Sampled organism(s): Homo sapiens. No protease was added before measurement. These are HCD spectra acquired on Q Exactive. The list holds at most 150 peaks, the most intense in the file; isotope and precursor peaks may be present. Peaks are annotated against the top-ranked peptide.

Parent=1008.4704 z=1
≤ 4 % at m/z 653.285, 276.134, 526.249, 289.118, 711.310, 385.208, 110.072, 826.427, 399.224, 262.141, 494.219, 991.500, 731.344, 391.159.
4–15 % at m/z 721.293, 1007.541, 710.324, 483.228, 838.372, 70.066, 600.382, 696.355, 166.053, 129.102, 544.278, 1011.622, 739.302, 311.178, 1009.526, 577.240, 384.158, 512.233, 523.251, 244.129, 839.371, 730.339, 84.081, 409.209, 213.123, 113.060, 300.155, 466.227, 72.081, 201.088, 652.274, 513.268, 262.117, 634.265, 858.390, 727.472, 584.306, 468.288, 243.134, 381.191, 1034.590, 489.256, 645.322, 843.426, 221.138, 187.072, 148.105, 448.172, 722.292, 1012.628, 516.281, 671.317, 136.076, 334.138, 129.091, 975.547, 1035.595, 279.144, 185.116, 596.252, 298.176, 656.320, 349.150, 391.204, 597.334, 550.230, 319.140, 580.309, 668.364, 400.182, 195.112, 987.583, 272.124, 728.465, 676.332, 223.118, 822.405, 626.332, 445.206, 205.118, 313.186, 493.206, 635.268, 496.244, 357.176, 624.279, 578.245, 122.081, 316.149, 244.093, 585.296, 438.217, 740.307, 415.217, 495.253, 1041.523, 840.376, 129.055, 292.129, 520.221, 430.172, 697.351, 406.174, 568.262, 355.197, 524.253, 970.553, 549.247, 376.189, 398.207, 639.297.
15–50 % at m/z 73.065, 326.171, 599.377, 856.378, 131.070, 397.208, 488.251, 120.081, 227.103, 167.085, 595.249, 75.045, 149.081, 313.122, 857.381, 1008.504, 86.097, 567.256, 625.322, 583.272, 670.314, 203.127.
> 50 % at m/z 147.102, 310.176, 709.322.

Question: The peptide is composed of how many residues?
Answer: 9 amino acid residues.

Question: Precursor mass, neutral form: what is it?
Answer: A neutral mass of 1007.463 Da follows from (m/z − 1.00728) × 1.

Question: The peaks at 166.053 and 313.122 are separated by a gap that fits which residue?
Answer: The spacing comes out at 147.069. That corresponds to phenylalanine (F), residue mass 147.068.

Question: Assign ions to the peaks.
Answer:
166.053  y_1 +M[Oxidation]
313.122  y_2 +F
384.158  y_3 +A
483.228  y_4 +V
709.322  y_6 +PE
822.405  y_7 +I
187.072  b_2 +GE
300.155  b_3 +I
397.208  b_4 +P
526.249  b_5 +E
625.322  b_6 +V
696.355  b_7 +A
843.426  b_8 +F
645.322  y_6-64
668.364  a_7
326.171  internal-PEV
544.278  internal-PEVAF
70.066  P immonium
72.081  V immonium
86.097  L/I immonium
120.081  F immonium
710.324  y_6 isotope

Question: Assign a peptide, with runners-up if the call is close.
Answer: GEIPEVAFM[Oxidation] [99%]
Probably mixed in: AEAQLAYEL, 1+, precursor 1007.50. Ions: b_2 201.088, b_3 272.124, b_4 400.182, b_5 513.268, b_6 584.306